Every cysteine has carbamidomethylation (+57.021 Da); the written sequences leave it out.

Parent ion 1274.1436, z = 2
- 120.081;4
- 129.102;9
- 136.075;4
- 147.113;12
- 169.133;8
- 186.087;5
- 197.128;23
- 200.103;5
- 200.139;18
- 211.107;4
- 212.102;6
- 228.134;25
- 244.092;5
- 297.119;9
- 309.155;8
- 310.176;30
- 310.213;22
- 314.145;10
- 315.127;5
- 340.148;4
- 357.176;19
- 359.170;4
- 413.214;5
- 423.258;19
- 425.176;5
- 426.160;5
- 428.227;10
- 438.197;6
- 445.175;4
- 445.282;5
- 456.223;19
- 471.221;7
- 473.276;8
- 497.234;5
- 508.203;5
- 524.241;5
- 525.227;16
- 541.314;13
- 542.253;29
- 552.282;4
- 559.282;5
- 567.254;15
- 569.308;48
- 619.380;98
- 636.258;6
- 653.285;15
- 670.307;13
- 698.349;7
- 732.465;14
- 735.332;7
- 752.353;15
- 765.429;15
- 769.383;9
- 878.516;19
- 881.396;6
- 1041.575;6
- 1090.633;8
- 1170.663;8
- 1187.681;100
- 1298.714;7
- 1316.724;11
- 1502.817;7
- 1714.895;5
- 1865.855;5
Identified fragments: 147.11: y1, 310.18: y2, 423.26: y3, 619.38: y5, 732.47: y6, 1090.63: y9, 1187.68: y10, 1316.72: y11, 1502.82: y13, 228.13: b2, 357.18: b3, 471.22: b4, 542.25: b5, 769.38: b7, 129.10: y1-H2O, 1170.66: y10-NH3, 1298.71: y11-H2O, 1714.90: y15-CH4SO, 211.11: b2-NH3, 340.15: b3-NH3, 524.24: b5-H2O, 525.23: b5-NH3, 653.29: b6-NH3, 752.35: b7-NH3, 881.40: b8-NH3, 200.14: a2, 169.13: internal-PV-CO, 186.09: internal-NA, 197.13: internal-PV, 200.10: internal-AQ, 212.10: internal-PN, 244.09: internal-EN, 297.12: internal-ENA-H2O, 309.16: internal-PPN, 310.21: internal-LPV, 314.15: internal-NAQ, 315.13: internal-ENA, 359.17: internal-PNF, 413.21: internal-NAQV, 438.20: internal-EPPN, 456.22: internal-PPNF, 473.28: internal-PVIY, 569.31: internal-PPNFL, 120.08: Imm-F, 136.08: Imm-Y
Potential peptides:
1. NLENAQVEM(ox)SVEPPNFLPVIYK (confidence 0.99)
Calculated monoisotopic mass: 2546.2727 Da
Error: -0.0 ppm
Cleavages seen: 14 of 21
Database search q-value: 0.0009
Source protein: AFG3-like protein 2 (LOC118277864, A0A2H1WV73)
Taxon: Spodoptera frugiperda
Order not shown by the fragments: N1-L2, Q6-V7, E8-M9, S10-V11, P14-F16, P18-V19

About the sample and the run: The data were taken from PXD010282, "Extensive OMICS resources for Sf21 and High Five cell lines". Organisms in this study: Spodoptera frugiperda and Trichoplusia ni. Recorded for this sample: strain: Sf21; material: cells; extract: tryptic peptides, high pH reversed-phase prefractionated; method: MaxQuant Andromeda peak list, HCD FTMS. enzyme=trypsin. Multiply charged fragments may be listed at their singly charged m/z, since the data were charge-deconvoluted.